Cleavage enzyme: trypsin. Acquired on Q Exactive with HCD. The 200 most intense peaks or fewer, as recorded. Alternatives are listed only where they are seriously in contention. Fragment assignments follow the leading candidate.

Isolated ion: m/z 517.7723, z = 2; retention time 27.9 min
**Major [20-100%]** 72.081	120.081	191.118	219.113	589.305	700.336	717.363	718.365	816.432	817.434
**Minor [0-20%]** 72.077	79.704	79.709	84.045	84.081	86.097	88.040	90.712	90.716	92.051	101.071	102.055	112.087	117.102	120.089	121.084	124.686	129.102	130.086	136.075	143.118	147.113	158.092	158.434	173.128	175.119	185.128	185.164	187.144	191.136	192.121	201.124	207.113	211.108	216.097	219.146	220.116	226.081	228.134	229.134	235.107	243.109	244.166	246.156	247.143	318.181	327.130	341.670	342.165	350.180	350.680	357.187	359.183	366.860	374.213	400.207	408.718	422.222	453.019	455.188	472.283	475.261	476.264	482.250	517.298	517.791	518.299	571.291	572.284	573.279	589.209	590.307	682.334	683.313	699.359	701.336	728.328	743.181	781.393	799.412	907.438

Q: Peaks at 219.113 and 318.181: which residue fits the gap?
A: The peaks are 99.068 apart, matching valine (V) with residue mass 99.068.

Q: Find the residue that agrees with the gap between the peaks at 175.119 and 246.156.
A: The gap amounts to 71.037; the matching residue is alanine (A) at residue mass 71.037.

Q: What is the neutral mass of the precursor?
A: 1033.530 Da, where the mass equals 2 times (m/z − 1.00728).

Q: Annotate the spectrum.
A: 175.119 (y1 +R), 246.156 (y2 +A), 374.213 (y3 +Q), 475.261 (y4 +T), 589.305 (y5 +N), 717.363 (y6 +Q), 359.183 (y6(2+)), 816.432 (y7 +V), 408.718 (y7(2+)), 482.250 (y8(2+) +F), 219.113 (b2 +AF), 318.181 (b3 +V), 158.092 (y1-NH3), 357.187 (y3-NH3), 571.291 (y5-H2O), 572.284 (y5-NH3), 699.359 (y6-H2O), 700.336 (y6-NH3), 350.180 (y6-H2O(2+)), 799.412 (y7-NH3), 400.207 (y7-NH3(2+)), 191.118 (a2), 216.097 (internal NT), 228.134 (internal VQ), 243.109 (internal QN), 247.143 (internal FV), 72.081 (imm. V), 84.045 (imm. Q-NH3), 101.071 (imm. Q), 112.087 (imm. R-NH3), 120.081 (imm. F), 121.084 (imm. F iso1), 192.121 (a2 iso1), 220.116 (b2 iso1), 350.680 (y6-H2O(2+) iso1), 476.264 (y4 iso1), 590.307 (y5 iso1), 701.336 (y6-NH3 iso1), 718.365 (y6 iso1), 817.434 (y7 iso1)

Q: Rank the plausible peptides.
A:
#1 AFVQNTQAR - high, 99%

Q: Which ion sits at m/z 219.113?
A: m/z 219.113 is due to b2, that is, the first 2 residues (AF), charge 1+.

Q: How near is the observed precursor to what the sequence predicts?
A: With a calculated m/z of 517.7725, the error comes to -0.4 ppm.

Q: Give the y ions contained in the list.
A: y1, y2, y3, y4, y5, y6, y7 and y8.

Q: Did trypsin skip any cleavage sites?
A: No.